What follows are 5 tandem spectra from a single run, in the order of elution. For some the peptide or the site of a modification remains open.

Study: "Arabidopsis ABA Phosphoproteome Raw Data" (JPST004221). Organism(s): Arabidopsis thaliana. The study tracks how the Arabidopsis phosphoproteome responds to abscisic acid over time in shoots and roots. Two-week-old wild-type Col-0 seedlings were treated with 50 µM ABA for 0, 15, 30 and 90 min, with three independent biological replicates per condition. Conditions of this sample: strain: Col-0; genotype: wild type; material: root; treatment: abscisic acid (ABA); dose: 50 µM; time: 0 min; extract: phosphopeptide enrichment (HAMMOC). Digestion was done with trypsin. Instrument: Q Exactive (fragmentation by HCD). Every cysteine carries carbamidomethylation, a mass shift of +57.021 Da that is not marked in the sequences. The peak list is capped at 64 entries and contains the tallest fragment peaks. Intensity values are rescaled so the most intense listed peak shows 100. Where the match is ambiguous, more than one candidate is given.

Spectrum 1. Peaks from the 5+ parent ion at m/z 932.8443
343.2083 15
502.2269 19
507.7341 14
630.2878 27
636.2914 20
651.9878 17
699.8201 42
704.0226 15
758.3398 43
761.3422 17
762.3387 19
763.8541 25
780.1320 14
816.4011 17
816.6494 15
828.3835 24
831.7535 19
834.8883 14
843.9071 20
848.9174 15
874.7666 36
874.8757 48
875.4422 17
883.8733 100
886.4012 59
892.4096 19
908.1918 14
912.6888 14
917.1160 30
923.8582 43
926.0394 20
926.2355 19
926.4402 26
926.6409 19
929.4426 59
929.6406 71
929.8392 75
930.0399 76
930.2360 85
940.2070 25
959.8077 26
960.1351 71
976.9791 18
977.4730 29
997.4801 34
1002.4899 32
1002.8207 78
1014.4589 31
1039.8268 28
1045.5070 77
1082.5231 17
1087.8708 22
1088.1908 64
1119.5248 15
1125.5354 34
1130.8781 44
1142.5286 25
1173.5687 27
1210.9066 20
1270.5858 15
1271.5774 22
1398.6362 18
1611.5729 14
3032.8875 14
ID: RSEEQQQQQQQQQQQQQQQQRPPPSSTSSSVADNNRPPSR selected as M+1
Confidence: unlikely
Next best: RSEEQQQQQQQQQQQQQQQQRPPPSSTSSSVADNN(deam)RPPSR - unlikely; RSEEQQQQQQQQQQQQQQQQRPPPSSTSSSVADN(deam)NRPPSR - unlikely; RSEEQQQQQQQQQ(deam)QQQQQQQRPPPSSTSSSVADNNRPPSR - unlikely
What each peak is for the leading candidate: y19++ (976.9791) | y23+++ (831.7535) | y25+++ (917.1160) | y26+++ (959.8077) | y27+++ (1002.4899) | y29+++ (1087.8708) | b4 (502.2269) | b5 (630.2878) | b6 (758.3398) | b7 (886.4012) | b8 (1014.4589) | b8++ (507.7341) | b9 (1142.5286) | b10 (1270.5858) | b11 (1398.6362) | b11++ (699.8201) | b12++ (763.8541) | y26+++ isotope (960.1351) | y19++ isotope (977.4730) | y27+++ isotope (1002.8207)

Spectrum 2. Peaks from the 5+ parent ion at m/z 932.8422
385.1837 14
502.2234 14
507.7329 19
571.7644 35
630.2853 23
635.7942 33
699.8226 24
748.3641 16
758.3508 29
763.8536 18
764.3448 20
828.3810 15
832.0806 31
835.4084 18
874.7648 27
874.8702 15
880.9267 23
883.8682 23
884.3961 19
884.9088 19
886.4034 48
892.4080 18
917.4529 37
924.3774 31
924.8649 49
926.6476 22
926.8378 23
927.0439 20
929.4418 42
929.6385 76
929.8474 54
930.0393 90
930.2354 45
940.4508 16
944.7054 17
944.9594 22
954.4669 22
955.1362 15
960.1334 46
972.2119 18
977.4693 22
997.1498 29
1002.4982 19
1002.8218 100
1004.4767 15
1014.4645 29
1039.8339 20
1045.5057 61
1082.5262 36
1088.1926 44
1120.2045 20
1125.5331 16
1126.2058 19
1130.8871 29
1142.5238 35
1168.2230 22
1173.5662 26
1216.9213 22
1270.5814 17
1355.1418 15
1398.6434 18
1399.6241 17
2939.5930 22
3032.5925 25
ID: RSEEQQQQQQQQQQQQQQQQRPPPSSTSSSVADNN(deam)RPPSR
Confidence: possible
Next best: RSEEQQQQQQQQQQQQQQQQRPPPSSTSSSVADN(deam)NRPPSR - unlikely
The fragments leave the site open.
What each peak is for the leading candidate: y19++ (977.4693) | y23+++ (832.0806) | y24+++ (874.7648) | y25+++ (917.4529) | y26+++ (960.1334) | y27+++ (1002.8218) | y28+++ (1045.5057) | y29+++ (1088.1926) | y30+++ (1130.8871) | y31+++ (1173.5662) | b4 (502.2234) | b5 (630.2853) | b6 (758.3508) | b7 (886.4034) | b8 (1014.4645) | b8++ (507.7329) | b9 (1142.5238) | b9++ (571.7644) | b10 (1270.5814) | b10++ (635.7942) | b11 (1398.6434) | b11++ (699.8226) | b12++ (763.8536) | precursor-NH3^5 (929.4418) | internal-QQQ (385.1837) | precursor-NH3^5 isotope (929.6385) | precursor-NH3^5 2nd isotope (929.8474)

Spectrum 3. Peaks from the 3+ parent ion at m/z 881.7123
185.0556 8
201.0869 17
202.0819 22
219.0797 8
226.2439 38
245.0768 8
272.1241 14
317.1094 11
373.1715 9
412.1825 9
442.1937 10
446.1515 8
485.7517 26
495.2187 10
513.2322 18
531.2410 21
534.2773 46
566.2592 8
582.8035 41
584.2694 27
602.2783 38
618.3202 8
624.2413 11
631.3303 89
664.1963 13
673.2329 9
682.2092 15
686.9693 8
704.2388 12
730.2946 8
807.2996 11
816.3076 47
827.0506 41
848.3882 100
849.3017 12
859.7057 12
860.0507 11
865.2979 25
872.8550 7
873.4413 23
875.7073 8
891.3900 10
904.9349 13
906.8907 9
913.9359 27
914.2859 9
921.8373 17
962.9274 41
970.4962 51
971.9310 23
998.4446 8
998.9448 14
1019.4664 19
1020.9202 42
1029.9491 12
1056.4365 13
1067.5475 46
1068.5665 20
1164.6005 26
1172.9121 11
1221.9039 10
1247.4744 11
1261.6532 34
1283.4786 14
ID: AEATSAAPSS(ph)SSSS(ph)PPPPPSASGPTTR selected as M+1
Confidence: unlikely
Next best: AEATSAAPSSS(ph)SSS(ph)PPPPPSASGPTTR selected as M+1 - unlikely; AEATSAAPSSSS(ph)SS(ph)PPPPPSASGPTTR selected as M+1 - unlikely; AEATSAAPSS(ph)S(ph)SSSPPPPPSASGPTTR selected as M+1 - unlikely
The fragments leave the site open.
What each peak is for the leading candidate: y6 (618.3202) | y9 (873.4413) | y10 (970.4962) | y10++ (485.7517) | y11 (1067.5475) | y11++ (534.2773) | y12 (1164.6005) | y12++ (582.8035) | y13 (1261.6532) | y13++ (631.3303) | y20++ (1020.9202) | y21++ (1056.4365) | b2 (201.0869) | b3 (272.1241) | b4 (373.1715) | b6 (531.2410) | b7 (602.2783) | y20-H3PO4++ (971.9310) | b5-H2O (442.1937) | b6-H2O (513.2322) | b7-H2O (584.2694) | b14-H3PO4 (1283.4786)

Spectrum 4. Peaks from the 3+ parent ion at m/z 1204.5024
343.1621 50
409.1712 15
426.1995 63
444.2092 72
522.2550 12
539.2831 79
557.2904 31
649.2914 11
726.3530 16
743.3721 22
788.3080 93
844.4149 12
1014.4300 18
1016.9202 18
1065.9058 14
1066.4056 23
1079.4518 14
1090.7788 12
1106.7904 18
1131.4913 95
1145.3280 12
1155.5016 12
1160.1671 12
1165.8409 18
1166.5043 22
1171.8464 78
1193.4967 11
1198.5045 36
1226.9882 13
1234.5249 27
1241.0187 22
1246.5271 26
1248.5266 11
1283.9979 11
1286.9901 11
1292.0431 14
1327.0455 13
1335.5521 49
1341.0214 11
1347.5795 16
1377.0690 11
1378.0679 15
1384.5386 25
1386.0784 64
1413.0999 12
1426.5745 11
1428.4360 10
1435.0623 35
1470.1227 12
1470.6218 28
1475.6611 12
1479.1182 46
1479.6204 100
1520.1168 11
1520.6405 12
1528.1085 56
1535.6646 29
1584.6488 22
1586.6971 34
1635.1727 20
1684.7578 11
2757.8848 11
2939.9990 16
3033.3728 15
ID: DNLTLWTS(ph)DISEEGGDDAHKTN(deam)GSAKPGAGGDDAE
Confidence: probable
Bond coverage: 11 of 34 | Order taken from the database: D1-L3, S8-E13, G14-H19, G23-K26, P27-E35
What each peak is: y9 (788.3080) | y13 (1131.4913) | y14 (1246.5271) | y15 (1347.5795) | y16 (1475.6611) | y22++ (1014.4300) | y28++ (1384.5386) | y29++ (1435.0623) | y30++ (1528.1085) | y32++ (1635.1727) | b3 (343.1621) | b4 (444.2092) | b5 (557.2904) | b6 (743.3721) | b7 (844.4149) | b13 (1584.6488) | b22++ (1241.0187) | y26-H2O++ (1234.5249) | y27-H2O++ (1292.0431) | y28-H3PO4++ (1335.5521) | y29-H3PO4++ (1386.0784) | y29-NH3++ (1426.5745) | y30-H3PO4++ (1479.1182) | y31-H3PO4++ (1535.6646) | b4-H2O (426.1995) | b5-H2O (539.2831) | b6-NH3 (726.3530) | precursor-H3PO4+++ (1171.8464) | precursor-H2O+++ (1198.5045) | y30-H3PO4++ isotope (1479.6204)

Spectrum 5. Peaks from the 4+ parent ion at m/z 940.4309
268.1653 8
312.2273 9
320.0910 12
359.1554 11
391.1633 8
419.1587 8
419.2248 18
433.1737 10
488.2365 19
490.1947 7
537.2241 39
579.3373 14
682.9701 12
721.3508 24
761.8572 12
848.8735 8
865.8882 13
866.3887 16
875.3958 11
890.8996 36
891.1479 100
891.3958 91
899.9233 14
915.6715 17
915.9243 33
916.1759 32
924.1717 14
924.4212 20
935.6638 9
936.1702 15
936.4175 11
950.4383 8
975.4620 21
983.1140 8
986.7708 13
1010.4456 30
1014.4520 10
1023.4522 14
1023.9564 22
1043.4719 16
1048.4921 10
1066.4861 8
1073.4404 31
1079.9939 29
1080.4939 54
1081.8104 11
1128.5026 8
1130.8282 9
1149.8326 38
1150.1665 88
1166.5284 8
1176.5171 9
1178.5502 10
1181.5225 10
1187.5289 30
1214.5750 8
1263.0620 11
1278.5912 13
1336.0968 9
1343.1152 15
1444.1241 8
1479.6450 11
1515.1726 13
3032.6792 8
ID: VVIGM(ox)DVAASEFYSEDKTYDLNFKEENNN(deam)GSQK
Confidence: likely
Next best: VVIGM(ox)DVAASEFYSEDKTYDLNFKEEN(deam)NNGSQK - unlikely; VVIGM(ox)DVAASEFYSEDKTYDLNFKEENN(deam)NGSQK - unlikely
The fragments leave the site open.
What each peak is for the leading candidate: y4 (419.2248) | y13++ (761.8572) | y22++ (1336.0968) | y24++ (1444.1241) | y25++ (1479.6450) | y25+++ (986.7708) | y26++ (1515.1726) | y26+++ (1010.4456) | y27+++ (1043.4719) | y28+++ (1081.8104) | y29+++ (1130.8282) | y30+++ (1149.8326) | y31+++ (1187.5289) | y31++++ (890.8996) | b3 (312.2273) | y19-H2O++ (1128.5026) | b21-H2O++ (1166.5284) | precursor-NH3++++ (936.1702) | internal-GM(ox)D (320.0910) | internal-AASE (359.1554) | internal-GM(ox)DV (419.1587) | internal-IGM(ox)D (433.1737) | y31++++ isotope (891.1479) | y31++++ 2nd isotope (891.3958) | precursor-NH3++++ isotope (936.4175) | y30+++ isotope (1150.1665)